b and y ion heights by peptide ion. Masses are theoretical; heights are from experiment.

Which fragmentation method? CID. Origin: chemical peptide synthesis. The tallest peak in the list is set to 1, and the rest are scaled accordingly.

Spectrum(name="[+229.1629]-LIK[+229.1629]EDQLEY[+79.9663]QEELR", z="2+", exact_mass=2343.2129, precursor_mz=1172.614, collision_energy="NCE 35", mz_array=[343.254, 417.246, 456.338, 546.288, 644.284, 649.908, 674.347, 701.798, 714.429, 813.596, 835.944, 899.973, 917.376, 942.639, 944.948, 964.495, 1001.490, 1029.016, 1046.419, 1057.666, 1085.558, 1159.503, 1185.724, 1287.562, 1298.808, 1402.589, 1427.851, 1531.631, 1670.881, 1798.939, 1888.889, 1927.982], intensity_array=[0.02, 0.03, 0.04, 0.02, 0.04, 0.01, 0.04, 0.01, 0.02, 0.13, 0.01, 0.04, 0.14, 0.17, 0.06, 0.03, 0.08, 0.11, 0.14, 1.00, 0.08, 0.03, 0.05, 0.05, 0.07, 0.13, 0.16, 0.03, 0.03, 0.01, 0.03, 0.02], ion=["b1", "y3", "b2", "y4", "y9²⁺", "b7²⁺", "y5", "y10²⁺", "b8²⁺", "b3", "b9²⁺", "b10²⁺", "y6", "b4", "y12²⁺", "b11²⁺", "y13²⁺", "b12²⁺", "y7", "b5", "b13²⁺", "y8", "b6", "y9", "b7", "y10", "b8", "y11", "b9", "b10", "y12", "b11"])

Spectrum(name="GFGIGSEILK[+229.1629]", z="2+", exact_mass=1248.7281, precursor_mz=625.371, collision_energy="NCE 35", mz_array=[205.097, 262.119, 375.203, 376.276, 409.763, 432.224, 489.360, 494.816, 519.256, 523.326, 596.861, 602.444, 648.299, 731.486, 761.383, 818.518, 874.467, 875.540, 988.624, 1045.646], intensity_array=[0.02, 0.08, 0.12, 1.00, 0.02, 0.06, 0.73, 0.13, 0.11, 0.27, 0.86, 0.81, 0.12, 0.17, 0.29, 0.18, 0.34, 0.57, 0.02, 0.02], ion=["b2", "b3", "b4", "y1", "y5²⁺", "b5", "y2", "y7²⁺", "b6", "y8²⁺", "y9²⁺", "y3", "b7", "y4", "b8", "y5", "b9", "y6", "y7", "y8"])

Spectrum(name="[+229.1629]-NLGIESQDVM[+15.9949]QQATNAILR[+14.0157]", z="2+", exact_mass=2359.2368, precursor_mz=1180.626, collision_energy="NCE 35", mz_array=[344.213, 415.303, 457.297, 486.340, 514.319, 588.314, 600.383, 627.403, 701.430, 756.445, 772.468, 843.477, 900.526, 923.970, 952.481, 971.536, 1009.023, 1028.585, 1086.563, 1185.631, 1274.688, 1332.667, 1389.715, 1460.725, 1517.774, 1588.784, 1604.806, 1659.821, 1733.849, 1760.869, 1846.933, 1874.911, 1903.954, 1945.949], intensity_array=[0.09, 0.02, 0.15, 0.05, 0.21, 0.02, 0.10, 0.28, 0.09, 0.47, 0.16, 0.12, 0.13, 0.01, 0.03, 0.21, 0.01, 0.17, 1.00, 0.20, 0.35, 0.08, 0.10, 0.07, 0.05, 0.09, 0.21, 0.05, 0.11, 0.03, 0.02, 0.03, 0.07, 0.02], ion=["b1", "y3", "b2", "y4", "b3", "y10²⁺", "y5", "b4", "y6", "b5", "y7", "b6", "y8", "y16²⁺", "y17²⁺", "b7", "y18²⁺", "y9", "b8", "b9", "y11", "b10", "y12", "b11", "y13", "b12", "y14", "b13", "y15", "b14", "y16", "b15", "y17", "b16"])